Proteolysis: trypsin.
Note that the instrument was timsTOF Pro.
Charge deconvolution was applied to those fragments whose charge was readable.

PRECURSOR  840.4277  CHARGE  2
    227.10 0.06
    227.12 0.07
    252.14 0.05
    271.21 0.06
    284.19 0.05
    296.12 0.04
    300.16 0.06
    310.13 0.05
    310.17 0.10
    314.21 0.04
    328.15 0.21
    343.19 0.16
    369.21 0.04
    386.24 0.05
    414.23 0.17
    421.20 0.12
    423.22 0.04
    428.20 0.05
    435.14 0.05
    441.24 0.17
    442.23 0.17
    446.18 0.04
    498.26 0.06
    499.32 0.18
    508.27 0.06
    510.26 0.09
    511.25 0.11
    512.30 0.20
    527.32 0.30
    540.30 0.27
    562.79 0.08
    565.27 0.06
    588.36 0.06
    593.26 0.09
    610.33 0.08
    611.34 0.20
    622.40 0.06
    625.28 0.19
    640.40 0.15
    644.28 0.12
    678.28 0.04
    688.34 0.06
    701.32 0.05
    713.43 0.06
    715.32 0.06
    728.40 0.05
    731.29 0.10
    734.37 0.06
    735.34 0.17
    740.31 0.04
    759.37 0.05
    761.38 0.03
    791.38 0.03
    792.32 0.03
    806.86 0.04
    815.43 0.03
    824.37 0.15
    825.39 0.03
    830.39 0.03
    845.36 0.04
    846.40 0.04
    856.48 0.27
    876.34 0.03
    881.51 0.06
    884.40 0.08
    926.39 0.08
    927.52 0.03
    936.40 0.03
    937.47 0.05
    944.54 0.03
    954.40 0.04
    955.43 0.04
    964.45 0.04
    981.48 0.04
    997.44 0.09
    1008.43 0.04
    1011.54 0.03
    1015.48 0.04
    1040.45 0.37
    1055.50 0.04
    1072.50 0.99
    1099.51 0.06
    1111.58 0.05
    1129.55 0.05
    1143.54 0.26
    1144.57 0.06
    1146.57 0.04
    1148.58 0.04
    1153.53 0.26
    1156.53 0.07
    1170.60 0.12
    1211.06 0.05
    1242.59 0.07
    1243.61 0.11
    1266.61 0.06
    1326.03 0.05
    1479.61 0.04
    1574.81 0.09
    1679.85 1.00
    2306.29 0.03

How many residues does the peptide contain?
15 amino acid residues.

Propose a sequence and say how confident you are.
#1 KVDAIISEAQDAEYK [99%]

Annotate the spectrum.
310.17 y2+; 314.21 internal-IIS; 386.24 a4+; 414.23 b4+; 421.20 y3-H2O+; 510.26 y4+; 527.32 b5+; 622.40 b6-H2O+; 625.28 y5+; 640.40 b6+; 735.34 y6-H2O+; 824.37 y7+; 856.48 b8+; 927.52 b9+; 936.40 y8-NH3+; 1040.45 y9+; 1153.53 y10+; 1170.60 b11+; 1266.61 y11+; 1679.85 precursor+

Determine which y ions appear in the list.
y2, y4, y5, y7, y9, y10 and y11.

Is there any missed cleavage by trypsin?
No cut occurred after K1, so the count is 1.

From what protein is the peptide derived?
Dynein, axonemal, heavy chain 6 (Dnah6, E9Q0B6), residues 701 to 715.